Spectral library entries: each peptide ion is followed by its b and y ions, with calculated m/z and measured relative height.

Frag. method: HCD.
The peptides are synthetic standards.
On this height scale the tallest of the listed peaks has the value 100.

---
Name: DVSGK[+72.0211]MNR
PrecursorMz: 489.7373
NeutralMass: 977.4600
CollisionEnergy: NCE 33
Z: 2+
msms:
  175.119: 10  # y1+
  215.103: 14  # b2+
  289.162: 6  # y2+
  302.135: 1  # b3+
  310.663: 4  # y4++
  339.174: 2  # y5++
  382.690: 3  # y6++
  420.202: 19  # y3+
  620.318: 8  # y4+
  677.340: 25  # y5+
  764.372: 100  # y6+

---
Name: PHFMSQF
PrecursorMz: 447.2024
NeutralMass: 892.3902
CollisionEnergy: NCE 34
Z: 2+
msms:
  166.086: 39  # y1+
  235.119: 100  # b2+
  382.187: 33  # b3+
  513.228: 8  # b4+
  600.260: 5  # b5+

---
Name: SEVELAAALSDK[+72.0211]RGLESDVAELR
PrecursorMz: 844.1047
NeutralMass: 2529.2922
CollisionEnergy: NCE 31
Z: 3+
msms:
  175.119: 100  # y1+
  209.126: 14  # y3++
  217.082: 65  # b2+
  288.203: 61  # y2+
  417.246: 2  # y3+
  445.193: 34  # b4+
  488.283: 6  # y4+
  544.783: 2  # y10++
  558.277: 4  # b5+
  587.351: 13  # y5+
  622.833: 7  # y11++
  722.891: 46  # y12++
  789.410: 8  # y7+
  823.921: 33  # y14++
  880.463: 18  # y15++
  915.981: 17  # y16++
  918.453: 5  # y8+
  951.500: 75  # y17++
  972.481: 8  # b18++
  987.019: 66  # y18++
  1043.561: 91  # y19++
  1057.534: 9  # b20++
  1108.082: 64  # y20++
  1157.616: 2  # y21++
  1178.598: 2  # b22++
  1244.659: 4  # y11+
  1442.749: 2  # b13+
  1444.775: 5  # y12+

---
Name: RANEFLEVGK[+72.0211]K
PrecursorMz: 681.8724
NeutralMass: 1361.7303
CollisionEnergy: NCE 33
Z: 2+
msms:
  147.113: 38  # y1+
  228.146: 2  # b2+
  342.188: 2  # b3+
  347.229: 36  # y2+
  366.195: 2  # b6++
  404.250: 55  # y3+
  430.717: 2  # b7++
  471.231: 11  # b4+
  480.251: 2  # b8++
  503.319: 36  # y4+
  618.299: 16  # b5+
  632.361: 10  # y5+
  731.383: 23  # b6+
  745.445: 7  # y6+
  860.426: 100  # b7+
  959.495: 39  # b8+
  1016.516: 65  # b9+
  1135.599: 2  # y9+
  1206.636: 5  # y10+
  1216.632: 42  # b10+

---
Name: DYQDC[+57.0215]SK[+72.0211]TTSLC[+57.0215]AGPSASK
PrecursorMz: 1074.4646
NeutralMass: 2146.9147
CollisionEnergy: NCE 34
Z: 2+
msms:
  147.113: 7  # y1+
  234.145: 19  # y2+
  279.098: 22  # b2+
  305.182: 16  # y3+
  407.156: 22  # b3+
  489.267: 50  # y5+
  522.183: 21  # b4+
  546.288: 100  # y6+
  617.325: 46  # y7+

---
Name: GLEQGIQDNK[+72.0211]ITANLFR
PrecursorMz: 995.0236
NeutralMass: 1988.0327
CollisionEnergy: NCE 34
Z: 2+
msms:
  171.113: 41  # b2+
  175.119: 85  # y1+
  300.155: 21  # b3+
  322.187: 24  # y2+
  435.271: 14  # y3+
  485.235: 13  # b5+
  549.314: 23  # y4+
  620.352: 35  # y5+
  721.399: 92  # y6+
  834.483: 66  # y7+
  1034.599: 19  # y8+
  1148.642: 64  # y9+
  1263.669: 62  # y10+
  1391.728: 100  # y11+
  1504.812: 15  # y12+
  1561.833: 37  # y13+

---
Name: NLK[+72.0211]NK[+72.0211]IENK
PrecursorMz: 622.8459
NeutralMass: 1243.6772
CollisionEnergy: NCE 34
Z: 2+
msms:
  147.113: 24  # y1+
  228.134: 26  # b2+
  261.156: 44  # y2+
  390.198: 19  # y3+
  428.250: 53  # b3+
  503.282: 31  # y4+
  509.282: 11  # y7++
  542.293: 4  # b4+
  565.824: 3  # y8++
  703.398: 26  # y5+
  742.409: 8  # b5+
  817.441: 100  # y6+
  1017.557: 99  # y7+

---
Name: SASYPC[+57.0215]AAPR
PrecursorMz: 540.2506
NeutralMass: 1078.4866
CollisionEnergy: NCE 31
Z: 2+
msms:
  159.076: 27  # b2+
  175.119: 70  # y1+
  246.108: 28  # b3+
  272.172: 22  # y2+
  287.642: 1  # y5++
  336.168: 66  # y6++
  343.209: 7  # y3+
  409.172: 1  # b4+
  414.246: 17  # y4+
  574.277: 11  # y5+
  671.329: 100  # y6+
  921.425: 18  # y8+
  992.462: 4  # y9+

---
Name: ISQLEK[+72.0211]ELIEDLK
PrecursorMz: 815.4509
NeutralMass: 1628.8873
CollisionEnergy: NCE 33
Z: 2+
msms:
  147.113: 55  # y1+
  201.123: 22  # b2+
  260.197: 22  # y2+
  329.182: 26  # b3+
  375.224: 20  # y3+
  386.216: 7  # b6++
  442.266: 10  # b4+
  504.266: 42  # y4+
  571.309: 11  # b5+
  617.350: 25  # y5+
  730.435: 27  # y6+
  859.477: 28  # y7+
  1059.593: 100  # y8+
  1188.636: 49  # y9+
  1301.720: 33  # y10+
  1516.810: 12  # y12+

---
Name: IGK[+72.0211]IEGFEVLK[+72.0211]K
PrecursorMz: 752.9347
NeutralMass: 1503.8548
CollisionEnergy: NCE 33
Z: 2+
msms:
  147.113: 8  # y1+
  171.113: 3  # b2+
  347.229: 32  # y2+
  371.229: 100  # b3+
  460.313: 23  # y3+
  484.313: 4  # b4+
  559.381: 12  # y4+
  613.356: 2  # b5+
  688.424: 7  # y5+
  835.492: 7  # y6+
  892.514: 32  # y7+
  946.488: 2  # b8+
  1021.556: 56  # y8+
  1045.556: 2  # b9+
  1134.641: 38  # y9+
  1334.757: 2  # y10+
  1391.778: 10  # y11+

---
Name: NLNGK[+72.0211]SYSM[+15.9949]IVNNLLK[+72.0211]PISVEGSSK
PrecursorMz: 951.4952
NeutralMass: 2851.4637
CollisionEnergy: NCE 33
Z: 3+
msms:
  147.113: 11  # y1+
  228.134: 27  # b2+
  234.145: 2  # y2+
  321.177: 2  # y3+
  342.177: 10  # b3+
  378.198: 8  # y4+
  399.199: 3  # b4+
  452.243: 3  # y9++
  507.241: 11  # y5+
  552.301: 5  # y10++
  599.315: 5  # b5+
  606.309: 7  # y6+
  686.347: 3  # b6+
  693.341: 19  # y7+
  762.362: 3  # b13++
  875.446: 2  # b15++
  903.478: 100  # y9+
  975.504: 3  # b16++
  1083.478: 3  # b9+
  1103.594: 23  # y10+
  1196.562: 5  # b10+
  1216.678: 18  # y11+
  1295.630: 4  # b11+
  1369.718: 5  # y24++

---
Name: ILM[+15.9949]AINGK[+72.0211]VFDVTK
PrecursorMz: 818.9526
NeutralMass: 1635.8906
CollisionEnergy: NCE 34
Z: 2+
msms:
  147.113: 30  # y1+
  227.175: 29  # b2+
  248.160: 31  # y2+
  347.229: 14  # y3+
  374.211: 41  # b3+
  445.248: 49  # b4+
  462.256: 23  # y4+
  609.324: 41  # y5+
  708.393: 22  # y6+
  908.509: 8  # y7+
  965.530: 45  # y8+
  1079.573: 100  # y9+
  1192.657: 35  # y10+
  1263.694: 37  # y11+

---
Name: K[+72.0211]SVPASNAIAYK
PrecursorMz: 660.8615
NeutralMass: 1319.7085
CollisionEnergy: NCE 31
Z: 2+
msms:
  147.113: 15  # y1+
  288.155: 32  # b2+
  310.176: 4  # y2+
  340.192: 7  # y6++
  378.698: 2  # b7++
  381.213: 9  # y3+
  387.224: 39  # b3+
  414.217: 4  # b8++
  467.753: 17  # y9++
  494.297: 9  # y4+
  506.277: 3  # b10++
  517.287: 10  # y10++
  565.334: 9  # y5+
  679.377: 3  # y6+
  756.389: 1  # b7+
  766.409: 13  # y7+
  827.426: 2  # b8+
  837.446: 5  # y8+
  934.499: 100  # y9+
  1033.568: 12  # y10+
  1120.600: 13  # y11+
  1174.610: 1  # b11+